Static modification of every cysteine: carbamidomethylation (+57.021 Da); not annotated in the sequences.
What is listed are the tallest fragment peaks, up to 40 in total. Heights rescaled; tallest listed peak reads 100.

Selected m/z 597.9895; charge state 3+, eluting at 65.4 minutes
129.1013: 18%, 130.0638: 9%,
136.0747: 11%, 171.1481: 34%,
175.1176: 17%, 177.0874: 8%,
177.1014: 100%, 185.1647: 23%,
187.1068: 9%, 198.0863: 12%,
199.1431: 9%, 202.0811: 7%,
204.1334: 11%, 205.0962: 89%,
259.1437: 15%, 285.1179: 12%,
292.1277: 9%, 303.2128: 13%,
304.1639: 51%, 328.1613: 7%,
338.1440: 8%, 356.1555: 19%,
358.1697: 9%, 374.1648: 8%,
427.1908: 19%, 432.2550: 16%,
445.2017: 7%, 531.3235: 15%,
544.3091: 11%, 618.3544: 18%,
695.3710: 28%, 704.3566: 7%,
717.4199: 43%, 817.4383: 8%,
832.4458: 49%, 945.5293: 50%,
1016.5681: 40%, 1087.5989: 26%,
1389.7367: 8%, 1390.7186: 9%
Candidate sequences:
#1 GFVVSGGTAALDSVVERK (0.99)
Modifications: none; Molecular formula: C78H130N22O26; Mass error: -3.3 ppm; Explained intensity: 71%; Backbone bonds with an ion: 11 of 17; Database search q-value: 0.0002; Neutral mass: 1790.947 Da; Residues whose order the peaks leave open: G1-F2, S5-T8, S13-V14, R17-K18
Annotated peaks:
- 129.1013: y_1-18
- 171.1481: internal VV-28
- 177.1014: a_2
- 187.1068: internal VS
- 199.1431: internal VV
- 202.0811: internal SGG
- 205.0962: b_2
- 303.2128: y_2
- 304.1639: b_3
- 432.2550: y_3
- 531.3235: y_4
- 544.3091: y_10^2
- 695.3710: y_14^2
- 717.4199: y_6
- 832.4458: y_7
- 945.5293: y_8
- 1016.5681: y_9
- 1087.5989: y_10
- 1389.7367: y_14

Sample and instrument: The sample analysed here came from Nitrospira moscoviensis. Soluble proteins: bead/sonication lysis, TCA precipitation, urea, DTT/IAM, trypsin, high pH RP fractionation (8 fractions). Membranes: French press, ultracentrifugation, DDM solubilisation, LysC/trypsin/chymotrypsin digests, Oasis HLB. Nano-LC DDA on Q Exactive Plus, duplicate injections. The sample: run type: fraction series; strain: M-1; genome: NZ_CP011801.1; material: cells; medium: NOB mineral salts medium with nitrite; setting: membrane bioreactor, steady state; extract: soluble protein fraction, high pH reversed-phase fractionated; fraction: high pH fraction 5. The digest was prepared with trypsin.